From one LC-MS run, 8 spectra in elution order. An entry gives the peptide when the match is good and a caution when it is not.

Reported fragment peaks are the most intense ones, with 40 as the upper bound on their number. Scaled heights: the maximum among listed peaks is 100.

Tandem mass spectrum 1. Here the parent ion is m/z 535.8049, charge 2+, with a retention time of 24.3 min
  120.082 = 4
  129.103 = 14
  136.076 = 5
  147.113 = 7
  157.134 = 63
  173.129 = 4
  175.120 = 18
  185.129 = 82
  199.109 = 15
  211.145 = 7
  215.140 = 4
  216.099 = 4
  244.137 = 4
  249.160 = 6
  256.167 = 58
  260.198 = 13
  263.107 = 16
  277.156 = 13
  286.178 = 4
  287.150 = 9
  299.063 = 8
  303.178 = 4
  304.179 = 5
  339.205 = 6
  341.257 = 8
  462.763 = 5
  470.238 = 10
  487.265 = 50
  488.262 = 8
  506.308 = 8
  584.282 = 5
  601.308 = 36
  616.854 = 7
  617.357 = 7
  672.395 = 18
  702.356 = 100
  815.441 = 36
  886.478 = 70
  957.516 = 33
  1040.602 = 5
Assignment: IAAITNPSQR
Confidence: 99%
Competing matches: nothing close
Assigned peaks:
702.356,y6
185.129,b2
886.478,y8
157.134,a2
256.167,b3
487.265,y4
815.441,y7
601.308,y5
957.516,y9
175.120,y1
470.238,y4-NH3
584.282,y5-NH3
216.099,int(TN)
215.140,int(IT)
286.178,int(AIT)
303.178,y2

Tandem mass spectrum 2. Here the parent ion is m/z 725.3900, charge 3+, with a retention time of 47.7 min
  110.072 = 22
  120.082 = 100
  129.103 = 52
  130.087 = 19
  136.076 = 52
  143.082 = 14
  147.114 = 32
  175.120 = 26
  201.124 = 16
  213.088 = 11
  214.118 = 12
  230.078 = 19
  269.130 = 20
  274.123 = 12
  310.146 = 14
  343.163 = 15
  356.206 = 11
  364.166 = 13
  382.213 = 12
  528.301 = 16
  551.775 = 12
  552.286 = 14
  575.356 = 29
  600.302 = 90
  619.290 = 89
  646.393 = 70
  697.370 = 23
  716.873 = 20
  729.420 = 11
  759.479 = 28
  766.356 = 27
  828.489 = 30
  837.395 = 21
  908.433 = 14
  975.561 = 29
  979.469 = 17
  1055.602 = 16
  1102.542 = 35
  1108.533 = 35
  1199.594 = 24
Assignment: KSTPTLTVFPPSTEELQGNK
Confidence: 90%
Competing matches: nothing close
Assigned peaks:
120.082,immonium F
600.302,y11++
129.103,y1-H2O
1102.542,y10
147.114,y1
828.489,b8
975.561,b9
1199.594,y11
130.087,y1-NH3
551.775,y10++
729.420,b7
356.206,b7-H2O++

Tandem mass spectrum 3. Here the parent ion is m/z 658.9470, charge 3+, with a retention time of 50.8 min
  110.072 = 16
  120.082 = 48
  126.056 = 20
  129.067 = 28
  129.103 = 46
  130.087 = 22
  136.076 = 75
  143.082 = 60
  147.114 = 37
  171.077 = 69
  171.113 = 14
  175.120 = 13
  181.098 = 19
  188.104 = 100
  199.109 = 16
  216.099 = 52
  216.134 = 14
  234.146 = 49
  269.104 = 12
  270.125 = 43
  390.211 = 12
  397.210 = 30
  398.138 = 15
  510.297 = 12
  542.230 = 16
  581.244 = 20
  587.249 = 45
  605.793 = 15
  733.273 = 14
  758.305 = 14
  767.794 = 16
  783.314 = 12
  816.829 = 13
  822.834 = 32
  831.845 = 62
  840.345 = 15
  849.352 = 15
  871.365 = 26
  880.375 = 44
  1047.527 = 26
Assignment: NTPPTMDTDGSYFLYSK and a calcium ion in place of two protons (+37.947 Da), position not fixed by the fragments
Confidence: 40%
Competing matches: nothing close
Assigned peaks:
188.104,a2
136.076,immonium Y
831.845,y14++
216.099,b2
234.146,y2
120.082,immonium F
129.103,y1-H2O
587.249,y15+++
880.375,y15++
147.114,y1
822.834,y14-H2O++
397.210,y3
871.365,y15-H2O++
130.087,y1-NH3
542.230,int(PPTMD)
199.109,y3++
216.134,y2-H2O
510.297,y4
783.314,y13++

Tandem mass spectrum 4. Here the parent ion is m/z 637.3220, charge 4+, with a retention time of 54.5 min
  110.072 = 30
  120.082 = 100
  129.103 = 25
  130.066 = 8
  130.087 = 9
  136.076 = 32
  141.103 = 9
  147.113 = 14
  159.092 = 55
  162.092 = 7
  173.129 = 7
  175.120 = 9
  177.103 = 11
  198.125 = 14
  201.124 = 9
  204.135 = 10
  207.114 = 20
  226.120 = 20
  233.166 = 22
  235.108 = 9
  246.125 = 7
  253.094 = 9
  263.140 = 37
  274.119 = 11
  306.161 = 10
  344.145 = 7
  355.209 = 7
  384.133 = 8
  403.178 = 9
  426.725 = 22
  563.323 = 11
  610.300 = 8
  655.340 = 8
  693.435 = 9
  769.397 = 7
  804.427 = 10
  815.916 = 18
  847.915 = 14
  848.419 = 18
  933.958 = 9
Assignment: GK[Carbamidomethyl]IIMHDPFAM[Oxidation]RPFFGYNFGK
Confidence: 30%
Competing matches: nothing close
Assigned peaks:
120.082,immonium F
136.076,immonium Y
110.072,immonium H
129.103,y1-H2O
426.725,b7++
226.120,b2-NH3
815.916,y14-CH4SO++
848.419,y14++ isotope
847.915,y14++
147.113,y1
204.135,y2
130.087,y1-NH3
384.133,int(MHD)

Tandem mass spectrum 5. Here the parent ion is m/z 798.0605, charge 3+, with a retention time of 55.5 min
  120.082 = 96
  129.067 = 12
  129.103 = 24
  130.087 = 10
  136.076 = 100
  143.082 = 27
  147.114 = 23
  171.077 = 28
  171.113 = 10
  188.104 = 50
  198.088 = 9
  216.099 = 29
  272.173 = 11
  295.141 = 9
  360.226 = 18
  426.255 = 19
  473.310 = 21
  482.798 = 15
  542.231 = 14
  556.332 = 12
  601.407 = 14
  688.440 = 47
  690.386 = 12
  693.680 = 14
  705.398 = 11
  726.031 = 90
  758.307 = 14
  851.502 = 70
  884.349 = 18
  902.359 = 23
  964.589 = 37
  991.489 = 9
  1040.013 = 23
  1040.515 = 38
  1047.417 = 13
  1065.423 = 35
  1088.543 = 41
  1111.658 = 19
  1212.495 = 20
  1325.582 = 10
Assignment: NTPPTMDTDGSYFLYSKLNVK at M+1
Confidence: 99%
Competing matches: nothing close
Assigned peaks:
136.076,immonium Y
120.082,immonium F
726.031,y19+++
851.502,y7
188.104,a2
688.440,y6
1088.543,y19++
1040.515,y18++ isotope
964.589,y8
216.099,b2
129.103,y1-H2O
147.114,y1
1040.013,y18++
473.310,y4
1111.658,y9
426.255,y7++
360.226,y3
482.798,y8++
542.231,int(PPTMD)
693.680,y18+++
601.407,y5
556.332,y9++
130.087,y1-NH3
198.088,b2-H2O
295.141,b3-H2O
991.489,y17++

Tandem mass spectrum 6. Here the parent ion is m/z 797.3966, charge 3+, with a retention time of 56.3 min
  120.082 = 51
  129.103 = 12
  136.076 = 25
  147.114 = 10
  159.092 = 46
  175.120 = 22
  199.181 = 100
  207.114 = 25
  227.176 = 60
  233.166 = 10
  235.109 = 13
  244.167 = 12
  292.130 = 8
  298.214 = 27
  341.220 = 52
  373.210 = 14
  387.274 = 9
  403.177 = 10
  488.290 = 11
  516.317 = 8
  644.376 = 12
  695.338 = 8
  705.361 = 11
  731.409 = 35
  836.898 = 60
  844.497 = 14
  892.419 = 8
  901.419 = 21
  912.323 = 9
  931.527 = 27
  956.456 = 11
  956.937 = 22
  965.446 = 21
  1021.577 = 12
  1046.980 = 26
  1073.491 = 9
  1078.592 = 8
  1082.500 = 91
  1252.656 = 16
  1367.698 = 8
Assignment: LIAYQEPADDSSFSLSQEVLR and a sodium ion in place of a proton (+21.982 Da), position not fixed by the fragments
Confidence: 90%
Competing matches: nothing close
Assigned peaks:
199.181,a2
1082.500,y19++
227.176,b2
836.898,y15++
120.082,immonium F
731.409,y6
298.214,b3
931.527,y8
1046.980,y18++
136.076,immonium Y
207.114,int(AY-CO)
175.120,y1
956.937,y17-NH3++
901.419,y16++
965.446,y17++
1252.656,y11
844.497,y7
235.109,int(AY)
644.376,y5
387.274,y3
1073.491,y19-H2O++
292.130,int(YQ)
516.317,y4
892.419,y16-H2O++
1078.592,y9
1367.698,y12

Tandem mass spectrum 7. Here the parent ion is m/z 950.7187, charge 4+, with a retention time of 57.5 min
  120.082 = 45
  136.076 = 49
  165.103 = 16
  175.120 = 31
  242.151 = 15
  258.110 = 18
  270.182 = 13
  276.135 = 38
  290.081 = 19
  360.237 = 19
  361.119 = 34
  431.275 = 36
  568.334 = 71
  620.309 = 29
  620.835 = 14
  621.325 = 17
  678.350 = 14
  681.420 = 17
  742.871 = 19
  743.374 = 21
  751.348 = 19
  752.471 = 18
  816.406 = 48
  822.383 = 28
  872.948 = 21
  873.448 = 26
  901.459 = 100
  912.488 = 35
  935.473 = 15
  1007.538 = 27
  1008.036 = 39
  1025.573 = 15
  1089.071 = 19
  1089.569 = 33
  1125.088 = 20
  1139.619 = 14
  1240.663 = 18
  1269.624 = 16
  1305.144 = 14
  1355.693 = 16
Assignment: FQSSAVMALQEAC[Carbamidomethyl]EAYLVGLFEDTNLC[Carbamidomethyl]AIHAK[Carbamidomethyl]R
Confidence: 85%
Competing matches: nothing close
Assigned peaks:
901.459,y15++
568.334,y4
136.076,immonium Y
816.406,y13++
120.082,immonium F
1008.036,y17++ isotope
276.135,b2
431.275,y3
912.488,y7
361.119,int(EAC[Carbamidomethyl])
1089.569,y18++ isotope
175.120,y1
620.309,b6
822.383,b8
1007.538,y17++
873.448,y14++ isotope
872.948,y14++
743.374,y12++ isotope
742.871,y12++
1089.071,y18++
290.081,int(C[Carbamidomethyl]E)
751.348,b7
360.237,y2
1240.663,y10
258.110,int(QE)
681.420,y5
1355.693,y11
1025.573,y8
935.473,b9
242.151,int(LQ)
620.835,y10++
678.350,y11++
1139.619,y9
270.182,int(LVG)

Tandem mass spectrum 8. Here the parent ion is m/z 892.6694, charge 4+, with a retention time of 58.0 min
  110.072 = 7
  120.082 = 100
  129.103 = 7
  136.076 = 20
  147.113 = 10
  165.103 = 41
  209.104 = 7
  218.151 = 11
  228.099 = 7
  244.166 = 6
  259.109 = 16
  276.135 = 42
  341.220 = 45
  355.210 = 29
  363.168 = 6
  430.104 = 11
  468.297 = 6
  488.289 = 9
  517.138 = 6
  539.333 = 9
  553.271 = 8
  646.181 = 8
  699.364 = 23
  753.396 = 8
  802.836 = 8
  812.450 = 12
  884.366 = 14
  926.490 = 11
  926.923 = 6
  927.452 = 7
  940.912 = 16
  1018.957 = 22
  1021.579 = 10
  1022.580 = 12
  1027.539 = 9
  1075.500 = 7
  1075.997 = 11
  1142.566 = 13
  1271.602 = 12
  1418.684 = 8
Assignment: FQSSAVM[Oxidation]ALQEASEAYLVGLFEDTNLC[Carbamidomethyl]AIHAK plus a calcium ion in place of two protons (+37.947 Da), site not determined
Confidence: 40%
Competing matches: nothing close
Assigned peaks:
120.082,immonium F
276.135,b2
355.210,y3
699.364,y6
136.076,immonium Y
259.109,b2-NH3
1142.566,y10
812.450,y7
1271.602,y11
218.151,y2
926.490,y8
147.113,y1
1027.539,y9
539.333,y5
1418.684,y12
110.072,immonium H
209.104,int(HA)
129.103,y1-H2O
363.168,b3
468.297,y4

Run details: The sample was prepared from Homo sapiens. The peptides result from digestion with trypsin. How were the spectra acquired? On Q Exactive, using HCD.